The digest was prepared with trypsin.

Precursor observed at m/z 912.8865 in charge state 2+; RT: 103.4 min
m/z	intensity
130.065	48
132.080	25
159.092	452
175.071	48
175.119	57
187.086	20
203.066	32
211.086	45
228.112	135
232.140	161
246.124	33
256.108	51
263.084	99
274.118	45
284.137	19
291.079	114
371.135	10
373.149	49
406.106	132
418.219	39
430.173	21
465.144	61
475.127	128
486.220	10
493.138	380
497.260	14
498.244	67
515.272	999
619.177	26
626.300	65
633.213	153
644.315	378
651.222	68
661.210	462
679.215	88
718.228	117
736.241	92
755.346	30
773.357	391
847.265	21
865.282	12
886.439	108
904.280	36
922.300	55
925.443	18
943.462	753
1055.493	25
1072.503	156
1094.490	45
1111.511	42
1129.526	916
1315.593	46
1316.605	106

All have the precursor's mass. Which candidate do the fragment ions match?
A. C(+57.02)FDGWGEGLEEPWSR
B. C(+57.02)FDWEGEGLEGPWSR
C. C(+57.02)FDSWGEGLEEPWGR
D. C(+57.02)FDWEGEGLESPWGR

(C)
b and y ions matched in the spectrum: 1 for A, 1 for B, 11 for C and 4 for D.

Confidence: firm, 99%
Ion assignments: 175.119 y1, 232.140 y2, 418.219 y3, 515.272 y4, 644.315 y5, 773.357 y6, 886.439 y7, 943.462 y8, 1072.503 y9, 1129.526 y10, 1315.593 y11, 497.260 y4-18, 498.244 y4-17, 626.300 y5-18, 755.346 y6-18, 925.443 y8-18, 1111.511 y10-18, 175.071 int DS-28, 203.066 int DS, 246.124 int SW-28, 256.108 int SW-18, 274.118 int SW, 284.137 int PW, 373.149 int WGE, 430.173 int WGEG, 159.092 Imm-W